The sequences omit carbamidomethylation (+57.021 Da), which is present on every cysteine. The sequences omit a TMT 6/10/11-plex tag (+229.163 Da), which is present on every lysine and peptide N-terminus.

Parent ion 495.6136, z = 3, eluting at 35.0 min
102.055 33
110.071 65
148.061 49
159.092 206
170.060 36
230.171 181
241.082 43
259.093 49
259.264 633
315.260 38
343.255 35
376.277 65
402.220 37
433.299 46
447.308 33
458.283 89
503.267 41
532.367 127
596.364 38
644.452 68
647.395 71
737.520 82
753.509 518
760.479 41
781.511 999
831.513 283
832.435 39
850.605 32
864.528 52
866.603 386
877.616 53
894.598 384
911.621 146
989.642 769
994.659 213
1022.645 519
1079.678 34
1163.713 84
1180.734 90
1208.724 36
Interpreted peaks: 148.061 is y1 | 644.452 is b2 | 781.511 is b3 | 894.598 is b4 | 1022.645 is b5 | 1208.724 is b6 | 259.093 is y2-H2O | 596.364 is b6-NH3^2 | 753.509 is a3 | 866.603 is a4 | 994.659 is a5 | 1180.734 is a6 | 102.055 is immonium E | 110.071 is immonium H | 159.092 is immonium W | 230.171 is intact tag
Sequence: KGHIQWEE - almost certain
PTMs: only the fixed ones | Chemical formula: C62[13C]8H107N15[15N]2O18 | Calculated mass: 1483.8189 Da | Error: +0.0 ppm | Intensity explained: 57% | Bond coverage: 6 of 7 | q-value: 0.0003 | Source protein: Probable phosphatase YqeG (yqeG, P54452)

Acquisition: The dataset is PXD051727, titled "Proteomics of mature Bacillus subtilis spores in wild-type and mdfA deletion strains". The specimen is from Bacillus subtilis PY79. Sample details: strain: PY79; material: mature spores; extract: high pH reversed-phase peptide fraction; fraction: 4. Proteins were subjected to digestion with trypsin. Instrument = Orbitrap Fusion.